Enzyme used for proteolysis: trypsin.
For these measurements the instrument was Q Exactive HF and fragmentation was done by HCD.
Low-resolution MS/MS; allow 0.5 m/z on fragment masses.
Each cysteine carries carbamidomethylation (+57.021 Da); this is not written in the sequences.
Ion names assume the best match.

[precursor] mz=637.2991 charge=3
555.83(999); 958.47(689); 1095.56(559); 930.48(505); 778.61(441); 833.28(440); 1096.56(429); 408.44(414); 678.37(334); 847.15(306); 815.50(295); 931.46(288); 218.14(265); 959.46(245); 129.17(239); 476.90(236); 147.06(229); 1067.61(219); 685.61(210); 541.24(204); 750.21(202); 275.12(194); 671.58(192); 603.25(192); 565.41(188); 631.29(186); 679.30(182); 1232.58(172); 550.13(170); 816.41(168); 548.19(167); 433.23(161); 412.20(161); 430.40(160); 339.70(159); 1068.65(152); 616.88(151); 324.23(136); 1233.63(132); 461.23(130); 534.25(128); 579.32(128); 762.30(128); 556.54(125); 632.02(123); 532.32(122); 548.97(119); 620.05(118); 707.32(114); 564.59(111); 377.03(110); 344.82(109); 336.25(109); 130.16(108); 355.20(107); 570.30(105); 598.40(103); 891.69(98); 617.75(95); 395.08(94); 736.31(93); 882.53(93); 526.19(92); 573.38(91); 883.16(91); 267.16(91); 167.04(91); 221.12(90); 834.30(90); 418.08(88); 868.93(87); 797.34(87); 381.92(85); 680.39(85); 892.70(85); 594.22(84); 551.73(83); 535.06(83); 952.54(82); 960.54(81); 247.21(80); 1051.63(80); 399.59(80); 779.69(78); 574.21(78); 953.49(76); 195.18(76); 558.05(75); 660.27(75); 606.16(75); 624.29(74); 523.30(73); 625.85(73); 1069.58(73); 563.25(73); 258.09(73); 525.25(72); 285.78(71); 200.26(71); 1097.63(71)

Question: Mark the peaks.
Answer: {"218.14": "y2 +AK", "355.20": "y3 +H", "412.20": "y4 +G", "541.24": "y5 +E", "678.37": "y6 +H", "339.70": "y6++", "815.50": "y7 +H", "408.44": "y7++", "952.54": "y8 +H", "476.90": "y8++", "1051.63": "y9 +V", "258.09": "b5++", "762.30": "b7 +CS", "381.92": "b7++", "430.40": "b8++ +P", "958.47": "b9 +V", "1095.56": "b10 +H", "548.19": "b10++", "1232.58": "b11 +H", "616.88": "b11++", "685.61": "b12++ +H", "750.21": "b13++ +E", "778.61": "b14++ +G", "847.15": "b15++ +H", "882.53": "b16++ +A", "129.17": "y1-H2O", "200.26": "y2-H2O", "523.30": "y5-H2O", "660.27": "y6-H2O", "147.06": "y1 or a2", "679.30": "y6 isotope", "816.41": "y7 isotope", "959.46": "b9 isotope", "1096.56": "b10 isotope", "1233.63": "b11 isotope"}

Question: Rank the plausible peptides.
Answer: {"SSSRPCSPVHHHEGHAK": 0.99}